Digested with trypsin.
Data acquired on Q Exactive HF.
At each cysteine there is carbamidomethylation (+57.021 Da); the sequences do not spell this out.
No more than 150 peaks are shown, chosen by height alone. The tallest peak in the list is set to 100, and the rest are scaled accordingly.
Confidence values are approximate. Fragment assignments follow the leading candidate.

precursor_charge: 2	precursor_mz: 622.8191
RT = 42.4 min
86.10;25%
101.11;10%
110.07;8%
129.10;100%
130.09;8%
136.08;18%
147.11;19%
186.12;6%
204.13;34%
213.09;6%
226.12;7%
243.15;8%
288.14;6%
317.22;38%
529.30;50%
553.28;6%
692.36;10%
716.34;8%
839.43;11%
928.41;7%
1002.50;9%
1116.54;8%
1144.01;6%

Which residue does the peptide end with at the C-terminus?
K, that is, lysine.

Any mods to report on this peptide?
No, none.

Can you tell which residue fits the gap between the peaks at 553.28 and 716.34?
The residue matching the gap of 163.06 is tyrosine (Y), residue mass 163.06.

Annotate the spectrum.
147.11	y1+ +K
204.13	y2+ +G
317.22	y3+ +L
529.30	y5+ +PD
692.36	y6+ +Y
839.43	y7+ +F
1002.50	y8+ +Y
1116.54	y9+ +N
243.15	b2+ +KN
553.28	b4+ +YF
716.34	b5+ +Y
129.10	y1-H2O+
130.09	y1-NH3+
186.12	y2-H2O+
226.12	b2-NH3+
101.11	a1+
213.09	int(PD)
86.10	immonium L/I
136.08	immonium Y

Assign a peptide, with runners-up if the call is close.
KNYFYPDLGK (confident, 99%)

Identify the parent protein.
Aspartyl/glutamyl-tRNA(Asn/Gln) amidotransferase subunit B (gatB, A0A2T7WN55, Microbacterium testaceum), residues 97 to 106 (not unique: other genes encoding it, 1).

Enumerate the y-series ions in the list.
y1, y2, y3, y5, y6, y7, y8 and y9.